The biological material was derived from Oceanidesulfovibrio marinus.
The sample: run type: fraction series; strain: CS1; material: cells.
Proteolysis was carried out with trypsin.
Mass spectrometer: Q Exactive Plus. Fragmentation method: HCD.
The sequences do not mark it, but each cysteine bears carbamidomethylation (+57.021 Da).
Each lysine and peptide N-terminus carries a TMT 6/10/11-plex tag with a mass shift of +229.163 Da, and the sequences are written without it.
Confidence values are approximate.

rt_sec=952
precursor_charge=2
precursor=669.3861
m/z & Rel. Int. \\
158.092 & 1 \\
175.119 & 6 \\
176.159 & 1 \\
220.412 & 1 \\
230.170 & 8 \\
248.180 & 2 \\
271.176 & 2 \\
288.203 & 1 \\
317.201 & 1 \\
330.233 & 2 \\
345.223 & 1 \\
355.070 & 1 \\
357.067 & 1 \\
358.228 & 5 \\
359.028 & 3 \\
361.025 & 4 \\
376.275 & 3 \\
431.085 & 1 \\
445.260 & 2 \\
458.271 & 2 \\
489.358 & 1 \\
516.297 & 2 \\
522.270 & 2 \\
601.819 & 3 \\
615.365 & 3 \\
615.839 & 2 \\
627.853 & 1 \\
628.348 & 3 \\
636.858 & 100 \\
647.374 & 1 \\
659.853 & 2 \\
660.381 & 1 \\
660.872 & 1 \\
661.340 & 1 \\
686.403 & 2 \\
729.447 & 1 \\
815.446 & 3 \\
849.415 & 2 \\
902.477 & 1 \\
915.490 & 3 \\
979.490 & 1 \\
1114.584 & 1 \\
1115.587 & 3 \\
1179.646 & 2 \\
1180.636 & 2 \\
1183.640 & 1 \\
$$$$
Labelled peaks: cleaved tag = 230.170, y1 = 376.275, b6 = 849.415, y2 = 489.358, parent-NH3^2+ = 660.872, parent-H2O^2+ = 660.381, b1 = 317.201
Plausible peptides:
  STSTNEIK | highly likely
Modifications: only the fixed ones
Calculated mass: 1336.7604 Da
Mass error: -2.0 ppm
Share of listed intensity explained: 9%
Cleavages seen: 3 of 7
From protein: Pyruvate kinase (pyk, A0A6P1ZEY1)
Location: 462-469
Taxon: Oceanidesulfovibrio marinus
Precursor neutral mass: 1336.758 Da
Further peaks fit a co-eluting peptide: QSAVAESM[Oxidation]LR [z=2] - y1 = 175.119, y2 = 288.203, b2 = 445.260, b3 = 516.297, y4 = 522.270, b4 = 615.365, b5 = 686.403, b6 = 815.446, b7 = 902.477, y9 = 979.490